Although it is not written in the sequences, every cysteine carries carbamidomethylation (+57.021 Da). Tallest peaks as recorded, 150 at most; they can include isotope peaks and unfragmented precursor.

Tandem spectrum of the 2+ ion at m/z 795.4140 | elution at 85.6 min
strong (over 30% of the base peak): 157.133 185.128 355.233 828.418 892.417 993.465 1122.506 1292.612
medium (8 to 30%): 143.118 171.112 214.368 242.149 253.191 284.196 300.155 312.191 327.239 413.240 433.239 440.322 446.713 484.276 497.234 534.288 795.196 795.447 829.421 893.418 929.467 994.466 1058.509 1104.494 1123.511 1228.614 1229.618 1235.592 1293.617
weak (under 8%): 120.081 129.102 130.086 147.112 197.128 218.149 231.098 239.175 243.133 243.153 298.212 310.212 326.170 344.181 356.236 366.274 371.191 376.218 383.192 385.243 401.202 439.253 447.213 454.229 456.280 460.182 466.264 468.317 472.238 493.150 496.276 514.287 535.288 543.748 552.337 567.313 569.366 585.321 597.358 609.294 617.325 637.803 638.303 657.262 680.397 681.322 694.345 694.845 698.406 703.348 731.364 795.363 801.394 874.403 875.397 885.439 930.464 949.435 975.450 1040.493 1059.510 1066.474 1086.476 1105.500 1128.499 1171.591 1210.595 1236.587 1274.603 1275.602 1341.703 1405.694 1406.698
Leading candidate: AIIGLETPNM[Oxidation]TGGTAK
Est. probability: 0.99
Close rivals: -
Modifications: oxidation on M10
Calculated monoisotopic mass: 1588.8131 Da
Bond coverage: 12 of 15
Observed mass: 1588.813 Da
Order not fixed by the main ion series: A1-I2, P8-N9, G13-T14
Interpreted peaks: {"892.42": "y9", "993.47": "y10", "355.23": "b4", "1122.51": "y11", "828.42": "y9-64", "185.13": "b2", "157.13": "a2", "1292.61": "y13", "929.47": "y10-64", "1058.51": "y11-64", "893.42": "y9 iso1", "1228.61": "y13-64", "171.11": "internal IG", "327.24": "a4", "1123.51": "y11 iso1", "994.47": "y10 iso1", "284.20": "internal IIG", "1293.62": "y13 iso1", "1104.49": "y11-18", "440.32": "a5", "1229.62": "y13-64 iso1", "446.71": "y9^2+", "1235.59": "y12", "433.24": "y5", "300.16": "internal GLE", "143.12": "internal IG-28", "413.24": "internal IGLE", "497.23": "y10^2+", "534.29": "y6", "829.42": "y9-64 iso1", "401.20": "internal GLET", "468.32": "b5", "1059.51": "y11-64 iso1", "694.35": "y14-18^2+", "1274.60": "y13-18", "637.80": "y13-18^2+", "1405.69": "y14", "1171.59": "y12-64", "298.21": "b3", "930.46": "y10-64 iso1", "1236.59": "y12 iso1", "597.36": "b6", "975.45": "y10-18", "731.36": "y8-64", "1105.50": "y11-18 iso1", "609.29": "y12-18^2+", "218.15": "y2", "1341.70": "y14-64", "694.85": "y14-18^2+ iso1", "681.32": "y7", "376.22": "y4", "243.13": "internal LE", "1406.70": "y14 iso1", "703.35": "y14^2+", "344.18": "internal LET", "356.24": "b4 iso1", "698.41": "b7", "874.40": "y9-18", "147.11": "y1", "129.10": "y1-18", "638.30": "y13-18^2+ iso1", "617.33": "y7-64", "535.29": "y6 iso1", "447.21": "y9^2+ iso1", "1275.60": "y13-18 iso1", "569.37": "a6", "680.40": "b7-18", "231.10": "internal ET", "326.17": "internal LET-18", "460.18": "internal TPNM[Oxidation]", "130.09": "y1-17"}

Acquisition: Recorded for this sample: organism: microbial mat metagenome (Epsilon- and Gammaproteobacteria); material: filamentous microbial biofilm; setting: shallow-water marine gas vent, about 3 m depth; extract: total protein, Laemmli buffer and urea, in-gel trypsin digest; method: label-free nanoLC-MS/MS, C18, Q Exactive HF, data-dependent acquisition. Protease: trypsin.